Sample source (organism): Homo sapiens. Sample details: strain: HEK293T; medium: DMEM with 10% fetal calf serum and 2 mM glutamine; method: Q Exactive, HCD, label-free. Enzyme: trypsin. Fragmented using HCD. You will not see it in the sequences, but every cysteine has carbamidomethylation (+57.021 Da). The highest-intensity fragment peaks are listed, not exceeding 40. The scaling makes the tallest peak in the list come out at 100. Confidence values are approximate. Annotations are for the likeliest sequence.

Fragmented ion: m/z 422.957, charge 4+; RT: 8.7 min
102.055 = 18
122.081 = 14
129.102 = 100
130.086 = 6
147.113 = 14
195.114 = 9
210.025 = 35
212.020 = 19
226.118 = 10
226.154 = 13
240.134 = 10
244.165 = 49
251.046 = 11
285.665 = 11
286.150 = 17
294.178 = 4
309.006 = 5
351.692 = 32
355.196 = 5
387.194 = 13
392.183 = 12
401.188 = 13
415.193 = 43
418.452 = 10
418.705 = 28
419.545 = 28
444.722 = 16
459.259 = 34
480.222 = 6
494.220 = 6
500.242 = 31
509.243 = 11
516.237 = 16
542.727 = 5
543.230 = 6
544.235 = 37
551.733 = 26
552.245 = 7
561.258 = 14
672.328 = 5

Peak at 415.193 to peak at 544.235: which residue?
With a residue mass of 129.043, glutamate (E) matches the gap of 129.042.

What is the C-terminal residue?
K = lysine.

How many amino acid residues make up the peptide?
Length: 14 residues.

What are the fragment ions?
y1 +K	147.113
y2 +P	244.165
y4 +SQ	459.259
y5 2+ +K	294.178
y6 2+ +D	351.692
y8 2+ +GE	444.722
y9 2+ +E	509.243
b2 +RE	286.150
b3 +E	415.193
b4 +E	544.235
b5 +K	672.328
b6 2+ +E	401.188
b8 2+ +GE	494.220
b9 2+ +D	551.733
y1-H2O	129.102
y1-NH3	130.086
y2-H2O	226.154
y3-NH3	355.196
y5-NH3 2+	285.665
y9-H2O 2+	500.242
b6-H2O 2+	392.183
b9-H2O 2+	542.727
a3	387.194
a4	516.237
parent-H2O 4+	418.452
internal QP	226.118
imm(E)	102.055
b9-H2O 2+ iso1	543.230

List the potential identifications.
1) REEEKEGEDKSQPK (confidence 99%)

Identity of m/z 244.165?
The peak at m/z 244.165 belongs to y2, i.e. the last 2 residues (PK), charge 1+.

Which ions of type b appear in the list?
b2, b3, b4, b5, b6, b8 and b9.